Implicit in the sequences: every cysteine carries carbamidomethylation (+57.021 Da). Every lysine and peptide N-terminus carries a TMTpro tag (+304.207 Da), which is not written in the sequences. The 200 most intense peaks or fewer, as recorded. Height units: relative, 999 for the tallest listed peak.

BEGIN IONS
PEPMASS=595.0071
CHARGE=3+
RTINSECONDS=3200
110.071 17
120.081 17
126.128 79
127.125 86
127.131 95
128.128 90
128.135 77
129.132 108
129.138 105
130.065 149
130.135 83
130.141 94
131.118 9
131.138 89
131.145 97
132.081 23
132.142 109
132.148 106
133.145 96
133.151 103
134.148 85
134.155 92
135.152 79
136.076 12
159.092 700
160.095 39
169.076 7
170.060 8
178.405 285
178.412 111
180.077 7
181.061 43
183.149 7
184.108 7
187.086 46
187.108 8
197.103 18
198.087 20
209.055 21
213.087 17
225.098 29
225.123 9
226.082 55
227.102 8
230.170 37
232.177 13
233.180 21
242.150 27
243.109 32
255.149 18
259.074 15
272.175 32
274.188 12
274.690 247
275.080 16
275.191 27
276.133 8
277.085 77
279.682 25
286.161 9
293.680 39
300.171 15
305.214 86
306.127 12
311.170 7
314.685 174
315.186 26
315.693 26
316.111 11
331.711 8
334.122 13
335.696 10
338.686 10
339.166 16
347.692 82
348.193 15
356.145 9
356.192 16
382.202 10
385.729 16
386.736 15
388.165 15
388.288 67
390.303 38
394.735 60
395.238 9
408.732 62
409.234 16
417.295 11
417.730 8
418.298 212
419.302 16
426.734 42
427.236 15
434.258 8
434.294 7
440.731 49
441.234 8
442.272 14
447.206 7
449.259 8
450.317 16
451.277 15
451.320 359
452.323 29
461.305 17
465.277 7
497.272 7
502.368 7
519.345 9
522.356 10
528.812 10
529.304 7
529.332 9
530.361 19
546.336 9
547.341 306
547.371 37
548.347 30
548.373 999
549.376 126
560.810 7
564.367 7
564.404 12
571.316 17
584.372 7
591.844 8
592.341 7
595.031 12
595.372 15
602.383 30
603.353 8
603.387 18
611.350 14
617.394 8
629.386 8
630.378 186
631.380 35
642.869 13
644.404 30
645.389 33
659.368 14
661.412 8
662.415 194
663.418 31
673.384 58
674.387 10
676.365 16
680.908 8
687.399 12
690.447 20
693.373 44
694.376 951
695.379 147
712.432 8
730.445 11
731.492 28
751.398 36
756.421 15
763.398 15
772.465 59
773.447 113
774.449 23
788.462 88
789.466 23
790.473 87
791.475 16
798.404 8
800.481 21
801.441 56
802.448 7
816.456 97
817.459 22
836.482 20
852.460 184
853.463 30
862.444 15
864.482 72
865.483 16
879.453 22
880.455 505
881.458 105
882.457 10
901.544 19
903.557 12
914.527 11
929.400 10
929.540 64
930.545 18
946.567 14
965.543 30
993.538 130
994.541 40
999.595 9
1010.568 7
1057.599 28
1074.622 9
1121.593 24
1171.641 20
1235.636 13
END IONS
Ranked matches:
1. LEM(+15.99)WLQNPK: 0.99
Modifications: oxidation on M3
Calculated monoisotopic mass: 1781.9995 Da
Error: -0.0 ppm
Explained intensity: 74%
Bonds covered: 8 of 8
From protein: Integrator complex subunit 1 (INTS1, Q8N201)
Residues: 371-379
Neutral mass: 1781.999 Da
Order not shown by the fragments: none
Fragment annotation:
m/z 126.128: reporter
m/z 127.125: reporter
m/z 127.131: reporter
m/z 128.128: reporter
m/z 128.135: reporter
m/z 129.132: reporter
m/z 129.138: reporter
m/z 130.135: reporter
m/z 130.141: reporter
m/z 131.138: reporter
m/z 131.145: reporter
m/z 132.142: reporter
m/z 132.148: reporter
m/z 133.145: reporter
m/z 133.151: reporter
m/z 134.148: reporter
m/z 134.155: reporter
m/z 135.152: reporter
m/z 159.092: imm W
m/z 160.095: imm W M+1
m/z 242.150: int. LQ
m/z 243.109: int. QN
m/z 259.074: int. EM(+15.99)-H2O
m/z 272.175: int. WL-CO
m/z 274.690: y2++
m/z 275.191: y2++ M+1
m/z 277.085: int. EM(+15.99)
m/z 300.171: int. WL
m/z 305.214: tag ion
m/z 306.127: int. M(+15.99)W-CO
m/z 331.711: y3++
m/z 334.122: int. M(+15.99)W
m/z 356.192: int. LQN
m/z 390.303: a1
m/z 418.298: b1
m/z 419.302: b1 M+1
m/z 434.294: y1-NH3
m/z 447.206: int. M(+15.99)WL
m/z 451.320: y1
m/z 452.323: y1 M+1
m/z 519.345: a2
m/z 529.332: b2-H2O
m/z 530.361: y2-H2O
m/z 547.341: b2
m/z 548.347: b2 M+1
m/z 548.373: y2
m/z 549.376: y2 M+1
m/z 630.378: b3-CH4SO
m/z 631.380: b3-CH4SO M+1
m/z 644.404: y3-H2O
m/z 645.389: y3-NH3
m/z 662.415: y3
m/z 663.418: y3 M+1
m/z 676.365: b3-H2O
m/z 694.376: b3
m/z 695.379: b3 M+1
m/z 772.465: y4-H2O
m/z 773.447: y4-NH3
m/z 774.449: y4-NH3 M+1
m/z 790.473: y4
m/z 791.475: y4 M+1
m/z 816.456: b4-CH4SO
m/z 817.459: b4-CH4SO M+1
m/z 852.460: a4
m/z 853.463: a4 M+1
m/z 862.444: b4-H2O
m/z 880.455: b4
m/z 881.458: b4 M+1
m/z 882.457: b4 M+2
m/z 903.557: y5
m/z 929.540: b5-CH4SO
m/z 930.545: b5-CH4SO M+1
m/z 965.543: a5
m/z 993.538: b5
m/z 994.541: b5 M+1
m/z 1057.599: b6-CH4SO
m/z 1121.593: b6
m/z 1171.641: b7-CH4SO
m/z 1235.636: b7

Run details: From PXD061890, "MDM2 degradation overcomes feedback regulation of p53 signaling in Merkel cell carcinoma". The sample analysed here came from Homo sapiens. Proteolysis was carried out with trypsin. Run on Orbitrap Fusion Lumos, fragmented with HCD.